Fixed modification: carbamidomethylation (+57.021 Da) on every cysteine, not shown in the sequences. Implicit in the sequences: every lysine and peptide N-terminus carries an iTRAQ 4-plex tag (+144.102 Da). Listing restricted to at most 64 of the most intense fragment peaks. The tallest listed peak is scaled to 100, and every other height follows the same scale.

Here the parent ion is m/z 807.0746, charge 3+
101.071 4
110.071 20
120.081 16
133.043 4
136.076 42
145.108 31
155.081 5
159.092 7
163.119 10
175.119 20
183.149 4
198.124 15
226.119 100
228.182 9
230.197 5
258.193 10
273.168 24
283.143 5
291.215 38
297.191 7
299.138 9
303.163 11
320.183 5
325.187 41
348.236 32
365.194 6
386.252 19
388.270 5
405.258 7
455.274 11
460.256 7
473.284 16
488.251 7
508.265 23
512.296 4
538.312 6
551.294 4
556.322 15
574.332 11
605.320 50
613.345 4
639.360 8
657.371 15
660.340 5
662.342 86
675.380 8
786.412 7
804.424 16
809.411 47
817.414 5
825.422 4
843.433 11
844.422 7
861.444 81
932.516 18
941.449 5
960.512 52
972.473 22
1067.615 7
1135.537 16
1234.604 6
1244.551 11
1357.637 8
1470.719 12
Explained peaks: 291.215 y1 +K, 348.236 y2 +G, 508.265 y3 +C, 605.320 y4 +P, 303.163 y4^2, 662.342 y5 +G, 809.411 y6 +F, 972.473 y7 +Y, 1135.537 y8 +Y, 1234.604 y9 +V, 273.168 b1 +Q, 386.252 b2 +L, 473.284 b3 +S, 574.332 b4 +T, 675.380 b5 +T, 804.424 b6 +E, 861.444 b7 +G, 960.512 b8 +V, 455.274 b3-18, 556.322 b4-18, 657.371 b5-18, 786.412 b6-18, 843.433 b7-18, 844.422 b7-17, 932.516 a8, 155.081 int. GP, 198.124 int. PQ-28, 226.119 int. PQ, 325.187 int. VPQ, 488.251 int. PQVY, 101.071 immonium Q, 120.081 immonium F, 133.043 immonium C(cam), 136.076 immonium Y, 145.108 intact tag
Sequence: QLSTTEGVPQVYYFGPCGK
Reliability: 99%
Close rivals: none in contention
Modified residues: only the fixed ones | Formula: C104[13C]6H167N25[15N]2O32S | Backbone bonds with an ion: 17 of 18 | From protein: Casein kinase I isoform gamma-2 (Csnk1g2, Q8BVP5) | Position in protein: 95-113 | Taxon: Mus musculus | Neutral mass: 2418.202 Da | Residues the ladder does not order: P9-Q10

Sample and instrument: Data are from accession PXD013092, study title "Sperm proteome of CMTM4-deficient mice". The origin of the sample is Mus musculus. Peptides were produced with trypsin as the protease. The mass spectrometer used for acquisition was Q Exactive.